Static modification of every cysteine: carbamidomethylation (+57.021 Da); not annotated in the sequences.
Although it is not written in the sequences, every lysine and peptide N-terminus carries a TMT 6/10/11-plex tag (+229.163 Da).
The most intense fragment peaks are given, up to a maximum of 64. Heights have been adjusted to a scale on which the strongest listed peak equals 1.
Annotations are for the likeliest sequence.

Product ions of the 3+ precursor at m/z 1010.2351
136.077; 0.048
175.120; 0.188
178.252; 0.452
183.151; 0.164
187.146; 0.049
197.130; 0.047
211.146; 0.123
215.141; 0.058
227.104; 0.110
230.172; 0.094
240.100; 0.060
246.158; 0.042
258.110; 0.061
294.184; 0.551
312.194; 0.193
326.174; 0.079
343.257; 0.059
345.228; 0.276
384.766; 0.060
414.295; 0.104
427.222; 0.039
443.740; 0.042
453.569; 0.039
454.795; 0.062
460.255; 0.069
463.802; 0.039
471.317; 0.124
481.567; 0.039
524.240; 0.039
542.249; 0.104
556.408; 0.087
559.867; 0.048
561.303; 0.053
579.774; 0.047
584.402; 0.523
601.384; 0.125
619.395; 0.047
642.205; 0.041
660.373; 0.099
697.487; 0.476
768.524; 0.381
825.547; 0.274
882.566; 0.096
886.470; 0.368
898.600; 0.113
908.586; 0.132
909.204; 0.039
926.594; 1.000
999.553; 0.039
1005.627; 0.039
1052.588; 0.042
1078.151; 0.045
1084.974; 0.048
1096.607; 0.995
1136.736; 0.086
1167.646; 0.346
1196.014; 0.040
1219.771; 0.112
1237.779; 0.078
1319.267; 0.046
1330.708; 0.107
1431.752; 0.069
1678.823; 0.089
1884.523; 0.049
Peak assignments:
175.120 → y1+
246.158 → y2+
345.228 → y3+
460.255 → y4+
561.303 → y5+
660.373 → y6+
886.470 → y8+
443.740 → y8++
999.553 → y9+
1096.607 → y10+
1167.646 → y11+
1330.708 → y12+
1431.752 → y13+
1678.823 → y15+
343.257 → b1+
414.295 → b2+
471.317 → b3+
584.402 → b4+
697.487 → b5+
768.524 → b6+
825.547 → b7+
926.594 → b8+
1136.736 → b10+
1237.779 → b11+
908.586 → b8-H2O+
1219.771 → b11-H2O+
556.408 → a4+
898.600 → a8+
183.151 → int. PL-CO
187.146 → int. LT-CO
197.130 → int. LT-H2O
211.146 → int. PL
215.141 → int. LT
227.104 → int. PE
294.184 → int. TPL-H2O
312.194 → int. TPL
326.174 → int. PEV
427.222 → int. PEVT
542.249 → int. PEVTD
136.077 → imm(Y)
230.172 → tag ion
Possible sequences:
1) IAGLIAGTPLTISCTYAPLPEVTDVAR (99%)
Modified residues: only the fixed ones
Matched intensity: 83%
Bonds covered: 23 of 26
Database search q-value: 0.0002
Source protein: Phage-like element pbsx protein XkdK (Dhaf_4803, B8FZ46)
Residues: 168-194

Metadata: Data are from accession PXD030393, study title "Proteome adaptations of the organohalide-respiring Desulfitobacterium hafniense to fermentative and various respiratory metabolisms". In terms of species, the sample is from Desulfitobacterium hafniense DCB-2. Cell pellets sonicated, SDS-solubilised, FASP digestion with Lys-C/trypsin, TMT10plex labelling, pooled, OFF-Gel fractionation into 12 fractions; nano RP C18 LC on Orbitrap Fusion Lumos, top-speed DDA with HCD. Recorded for this sample: strain: DCB-2; material: cells; extract: OFF-Gel peptide fraction; fraction: 02. Enzymatic digestion was performed using trypsin. Instrument = Orbitrap Fusion Lumos; fragmentation = HCD.